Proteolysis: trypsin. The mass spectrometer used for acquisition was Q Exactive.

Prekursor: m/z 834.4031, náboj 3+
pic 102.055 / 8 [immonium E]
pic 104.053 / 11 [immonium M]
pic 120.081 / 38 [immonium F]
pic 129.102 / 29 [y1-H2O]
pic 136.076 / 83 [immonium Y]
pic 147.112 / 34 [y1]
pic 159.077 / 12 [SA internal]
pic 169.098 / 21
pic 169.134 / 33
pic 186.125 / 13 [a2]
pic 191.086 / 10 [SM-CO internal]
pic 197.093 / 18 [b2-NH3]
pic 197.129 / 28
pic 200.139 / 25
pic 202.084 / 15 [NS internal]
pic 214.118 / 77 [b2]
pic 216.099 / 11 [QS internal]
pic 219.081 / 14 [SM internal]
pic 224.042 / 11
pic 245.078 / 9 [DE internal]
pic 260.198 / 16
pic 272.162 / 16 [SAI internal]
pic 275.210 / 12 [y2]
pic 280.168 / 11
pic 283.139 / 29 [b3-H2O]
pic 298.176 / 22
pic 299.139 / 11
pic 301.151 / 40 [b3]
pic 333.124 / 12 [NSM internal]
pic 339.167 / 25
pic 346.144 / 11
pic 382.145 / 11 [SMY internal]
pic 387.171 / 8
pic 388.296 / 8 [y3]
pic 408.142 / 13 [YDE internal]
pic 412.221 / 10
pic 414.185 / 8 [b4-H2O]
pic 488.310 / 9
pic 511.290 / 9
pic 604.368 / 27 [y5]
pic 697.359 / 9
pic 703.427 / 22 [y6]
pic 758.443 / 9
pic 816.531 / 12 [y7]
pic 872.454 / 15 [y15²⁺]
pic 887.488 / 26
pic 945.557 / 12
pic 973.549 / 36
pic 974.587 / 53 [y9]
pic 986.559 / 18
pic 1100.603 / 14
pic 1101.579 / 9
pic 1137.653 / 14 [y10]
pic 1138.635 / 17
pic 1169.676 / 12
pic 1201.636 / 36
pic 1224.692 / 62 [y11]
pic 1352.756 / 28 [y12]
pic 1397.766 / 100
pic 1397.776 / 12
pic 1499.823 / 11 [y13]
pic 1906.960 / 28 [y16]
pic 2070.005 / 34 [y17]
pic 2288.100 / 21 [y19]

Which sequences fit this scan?
VNSMYYDEFQSYSAIVSELKK
Certainty: 0.99

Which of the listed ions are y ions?
y1, y2, y3, y5, y6, y7, y9, y10, y11, y12, y13, y15, y16, y17 and y19.

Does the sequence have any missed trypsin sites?
The number of missed sites is 1: after K20.

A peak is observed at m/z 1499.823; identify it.
That peak, m/z 1499.823, is y13: the last 13 residues (FQSYSAIVSELKK), charge 1+.

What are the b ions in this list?
b2 and b3.